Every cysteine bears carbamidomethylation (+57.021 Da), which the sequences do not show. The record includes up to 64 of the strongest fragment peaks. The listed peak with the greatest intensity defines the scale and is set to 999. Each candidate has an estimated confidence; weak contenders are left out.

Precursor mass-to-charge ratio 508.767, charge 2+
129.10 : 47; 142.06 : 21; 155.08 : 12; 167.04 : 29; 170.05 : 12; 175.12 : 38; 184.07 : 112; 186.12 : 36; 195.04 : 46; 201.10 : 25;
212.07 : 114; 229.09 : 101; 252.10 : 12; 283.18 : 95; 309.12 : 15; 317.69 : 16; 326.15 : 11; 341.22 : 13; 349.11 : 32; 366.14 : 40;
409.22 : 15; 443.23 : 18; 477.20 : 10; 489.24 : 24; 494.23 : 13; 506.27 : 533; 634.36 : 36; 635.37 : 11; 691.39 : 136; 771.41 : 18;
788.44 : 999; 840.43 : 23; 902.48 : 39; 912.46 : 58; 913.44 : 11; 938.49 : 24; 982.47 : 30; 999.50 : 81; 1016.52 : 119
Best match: NNPGKPYAR
Assignment confidence: 0.99
PTMs: none; Formula: C44H69N15O13; Calculated monoisotopic mass: 1015.5199 Da; Explained intensity: 76%; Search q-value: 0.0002; Measured neutral mass: 1015.519 Da
Interpreted peaks:
175.12  y1
409.22  y3
506.27  y4
317.69  y5++
691.39  y6
788.44  y7
902.48  y8
229.09  b2
326.15  b3
489.24  y4-NH3
771.41  y7-NH3
443.23  y8-NH3++
212.07  b2-NH3
309.12  b3-NH3
366.14  b4-NH3
494.23  b5-NH3
201.10  a2
155.08  int(PG)
186.12  int(GK)
283.18  int(PGK)

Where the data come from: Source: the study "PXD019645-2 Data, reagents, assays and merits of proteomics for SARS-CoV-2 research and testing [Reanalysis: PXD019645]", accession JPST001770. The study provides deep-scale proteomes of cell lines used in SARS-CoV-2 research (Calu-3, Caco-2, ACE2-transfected A549 and Vero E6) and follows proteome changes in Vero E6 cells on viral infection. It also builds spectral libraries for DIA and PRM assays of SARS-CoV-2 proteins. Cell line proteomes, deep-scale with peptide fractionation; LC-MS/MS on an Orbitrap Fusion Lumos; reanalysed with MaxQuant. Protease for the digest: trypsin. The mass spectrometer used for acquisition was Orbitrap Fusion Lumos.